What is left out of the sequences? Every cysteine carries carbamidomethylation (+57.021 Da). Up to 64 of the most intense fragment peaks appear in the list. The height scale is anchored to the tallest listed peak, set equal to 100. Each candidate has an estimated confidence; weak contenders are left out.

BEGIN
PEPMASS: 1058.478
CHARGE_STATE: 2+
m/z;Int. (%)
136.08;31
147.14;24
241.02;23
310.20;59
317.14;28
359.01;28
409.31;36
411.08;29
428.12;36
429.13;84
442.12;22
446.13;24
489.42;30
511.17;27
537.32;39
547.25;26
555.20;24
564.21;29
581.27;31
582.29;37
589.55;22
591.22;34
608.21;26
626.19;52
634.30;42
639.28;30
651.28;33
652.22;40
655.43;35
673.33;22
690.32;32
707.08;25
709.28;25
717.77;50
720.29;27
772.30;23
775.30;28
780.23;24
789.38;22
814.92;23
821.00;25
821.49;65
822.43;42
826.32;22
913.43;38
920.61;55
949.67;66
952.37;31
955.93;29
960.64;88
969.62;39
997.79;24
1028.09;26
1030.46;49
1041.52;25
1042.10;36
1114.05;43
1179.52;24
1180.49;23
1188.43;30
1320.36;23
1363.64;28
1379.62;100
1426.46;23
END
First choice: QSDDYQSLDQDGLNQVYK (almost certain, 99%)
Modifications: none
Chemical formula: C89H134N24O36
Calculated monoisotopic mass: 2114.9393 Da
From protein: Peptidase M48, Ste24p (Tery_0762, Q117Y5)
Protein positions: 221-238
Protein's organism: Trichodesmium erythraeum
Order not shown by the fragments: Q1-D4, Y5-Q6, S7-L8, D9-D11, G12-L13
Peak labels:
m/z 147.14: y1
m/z 310.20: y2
m/z 409.31: y3
m/z 537.32: y4
m/z 651.28: y5
m/z 821.49: y7
m/z 1179.52: y10
m/z 1379.62: y12
m/z 690.32: y12++
m/z 446.13: b4
m/z 428.12: b4-H2O
m/z 429.13: b4-NH3
m/z 591.22: b5-H2O
m/z 720.29: b6-NH3
m/z 709.28: a6
m/z 581.27: a5 or y10-H2O++
m/z 136.08: imm(Y)
m/z 822.43: y7 isotope

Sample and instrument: Species sampled: Trichodesmium erythraeum IMS101. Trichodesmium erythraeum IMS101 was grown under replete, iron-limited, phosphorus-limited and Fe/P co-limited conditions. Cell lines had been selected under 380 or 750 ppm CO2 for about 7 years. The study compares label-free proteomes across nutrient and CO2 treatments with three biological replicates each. Sample conditions: strain: IMS101. Protein cleavage by trypsin. Instrument of acquisition: Orbitrap Fusion. Low-resolution MS/MS; allow 0.5 m/z on fragment masses.